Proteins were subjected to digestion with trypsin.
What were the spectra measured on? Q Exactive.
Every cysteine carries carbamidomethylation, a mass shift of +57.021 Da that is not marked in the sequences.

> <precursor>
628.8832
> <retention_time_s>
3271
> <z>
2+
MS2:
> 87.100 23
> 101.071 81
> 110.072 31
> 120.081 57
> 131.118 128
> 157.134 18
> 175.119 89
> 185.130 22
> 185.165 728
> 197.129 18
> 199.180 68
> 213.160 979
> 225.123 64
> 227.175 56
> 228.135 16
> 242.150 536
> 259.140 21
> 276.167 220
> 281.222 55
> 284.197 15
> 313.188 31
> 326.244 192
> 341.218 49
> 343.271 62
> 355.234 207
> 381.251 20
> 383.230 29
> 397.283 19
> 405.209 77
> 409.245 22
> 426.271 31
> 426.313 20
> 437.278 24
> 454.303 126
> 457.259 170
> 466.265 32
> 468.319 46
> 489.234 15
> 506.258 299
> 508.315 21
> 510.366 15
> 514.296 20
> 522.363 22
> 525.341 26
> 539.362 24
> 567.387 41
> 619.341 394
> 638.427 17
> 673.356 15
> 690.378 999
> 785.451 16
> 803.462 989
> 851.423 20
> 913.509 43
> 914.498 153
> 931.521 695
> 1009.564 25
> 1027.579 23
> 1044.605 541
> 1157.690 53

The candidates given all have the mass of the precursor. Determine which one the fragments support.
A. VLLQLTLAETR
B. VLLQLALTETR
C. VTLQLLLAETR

Choose B, VLLQLALTETR.

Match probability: 99%
Annotated peaks:
* 690.378 = y6
* 803.462 = y7
* 213.160 = b2
* 185.165 = a2
* 931.521 = y8
* 1044.605 = y9
* 242.150 = int. LQ
* 619.341 = y5
* 506.258 = y4
* 276.167 = y2
* 355.234 = int. LLQ
* 326.244 = b3
* 457.259 = y8-H2O 2+
* 914.498 = y8-NH3
* 454.303 = b4
* 175.119 = y1
* 101.071 = Q immonium
* 405.209 = y3
* 199.180 = int. LL-CO
* 227.175 = int. LL
* 1157.690 = y10
* 468.319 = int. LLQL
* 913.509 = y8-H2O
* 567.387 = b5
* 466.265 = y8 2+
* 426.271 = int. LQLA
* 313.188 = int. QLA
* 437.278 = b4-NH3
* 1027.579 = y9-NH3
* 185.130 = int. LA
* 259.140 = y2-NH3
* 514.296 = y9-NH3 2+
* 426.313 = a4
* 157.134 = int. LA-CO
* 638.427 = b6
* 785.451 = y7-H2O
* 489.234 = y4-NH3
* 673.356 = y6-NH3